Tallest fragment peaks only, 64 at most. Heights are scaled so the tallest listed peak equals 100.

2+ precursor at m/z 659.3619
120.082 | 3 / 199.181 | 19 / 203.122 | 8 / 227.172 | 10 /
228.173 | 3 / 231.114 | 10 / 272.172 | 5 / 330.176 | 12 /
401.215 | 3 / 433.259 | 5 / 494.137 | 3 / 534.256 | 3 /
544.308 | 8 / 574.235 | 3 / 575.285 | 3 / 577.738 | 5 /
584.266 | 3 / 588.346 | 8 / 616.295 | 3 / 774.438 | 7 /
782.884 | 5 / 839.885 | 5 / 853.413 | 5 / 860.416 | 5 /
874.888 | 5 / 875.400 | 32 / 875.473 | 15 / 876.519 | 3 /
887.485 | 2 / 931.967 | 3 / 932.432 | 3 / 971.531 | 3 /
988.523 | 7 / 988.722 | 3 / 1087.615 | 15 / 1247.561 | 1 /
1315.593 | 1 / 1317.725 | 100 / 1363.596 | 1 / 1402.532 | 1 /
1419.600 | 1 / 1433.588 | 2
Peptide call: MVVLTADGVERK
How sure: fairly confident
Modifications: none
Elemental formula: C56H100N16O18S
Monoisotopic mass: 1316.7122 Da
Matched intensity: 22%
Cleavages seen: 5 of 11
Explained peaks: 588.35 -> y5 | 875.47 -> y8 | 988.52 -> y9 | 1087.62 -> y10 | 231.11 -> b2 | 544.31 -> b5 | 971.53 -> y9-NH3 | 203.12 -> a2

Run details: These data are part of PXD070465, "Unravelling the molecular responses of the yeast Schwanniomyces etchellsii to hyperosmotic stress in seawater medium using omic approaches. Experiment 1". Sample details: organism: Schwanniomyces etchellsii; strain: CECT 11406; material: yeast cells. Proteins were cut into peptides with trypsin. The instrument used was TripleTOF 6600+.